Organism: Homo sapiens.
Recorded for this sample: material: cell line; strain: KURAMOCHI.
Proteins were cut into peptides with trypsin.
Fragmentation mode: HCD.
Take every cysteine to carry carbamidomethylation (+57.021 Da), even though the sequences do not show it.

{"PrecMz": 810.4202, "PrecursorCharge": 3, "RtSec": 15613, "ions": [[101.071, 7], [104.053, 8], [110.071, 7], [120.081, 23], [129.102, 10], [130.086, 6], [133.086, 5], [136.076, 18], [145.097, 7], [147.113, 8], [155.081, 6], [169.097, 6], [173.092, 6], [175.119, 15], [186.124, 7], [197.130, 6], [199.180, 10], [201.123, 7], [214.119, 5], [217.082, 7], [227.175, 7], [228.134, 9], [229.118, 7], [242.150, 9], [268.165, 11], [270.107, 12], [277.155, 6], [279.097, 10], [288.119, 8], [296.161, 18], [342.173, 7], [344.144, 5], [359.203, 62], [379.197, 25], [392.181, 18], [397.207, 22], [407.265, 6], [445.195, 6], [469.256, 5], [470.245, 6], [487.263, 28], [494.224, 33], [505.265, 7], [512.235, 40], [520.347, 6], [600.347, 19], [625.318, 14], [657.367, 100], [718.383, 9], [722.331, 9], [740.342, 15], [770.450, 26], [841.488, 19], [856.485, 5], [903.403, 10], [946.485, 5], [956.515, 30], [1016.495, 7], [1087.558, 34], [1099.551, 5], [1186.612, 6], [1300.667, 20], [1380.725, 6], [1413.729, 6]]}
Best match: [Gln->pyro-Glu]-QLATDIDYLINVMDALGLQPSR
Assignment confidence: confident
Modified residues: cyclisation to pyroglutamate on the N-terminus
Molecular formula: C107H173N27O35S
Intensity explained: 87%
From protein: Conserved oligomeric Golgi complex subunit 7 (COG7, P83436)
Observed mass: 2428.239 Da
Order not shown by the fragments: Q1-A3, P20-S21
Fragment ions: 101.07 [Q immonium], 104.05 [M immonium], 136.08 [Y immonium], 145.10 [AT-CO internal], 155.08 [AT-H2O internal], 173.09 [AT internal], 175.12 [y1], 186.12 [NV-CO internal], 197.13 [a2], 199.18 [LI-CO internal], 201.12 [DI-CO internal], 214.12 [NV internal], 217.08 [TD internal], 227.18 [LI internal], 228.13 [IN internal], 229.12 [DI internal], 242.15 [LQ internal], 268.17 [a3], 270.11 [ATD-H2O internal], 277.16 [YL internal], 279.10 [DY internal], 288.12 [ATD internal], 296.16 [b3], 342.17 [y3-NH3], 344.14 [DID internal], 359.20 [y3], 379.20 [b4-H2O], 392.18 [IDY internal], 397.21 [b4], 445.20 [TDID internal], 469.26 [y4-H2O], 487.26 [y4], 494.22 [b5-H2O], 505.27 [IDYL internal], 512.24 [b5], 600.35 [y5], 625.32 [b6], 657.37 [y6], 722.33 [b7-H2O], 740.34 [b7], 770.45 [y7], 841.49 [y8], 903.40 [b8], 956.52 [y9], 1016.50 [b9], 1087.56 [y10], 1186.61 [y11], 1300.67 [y12]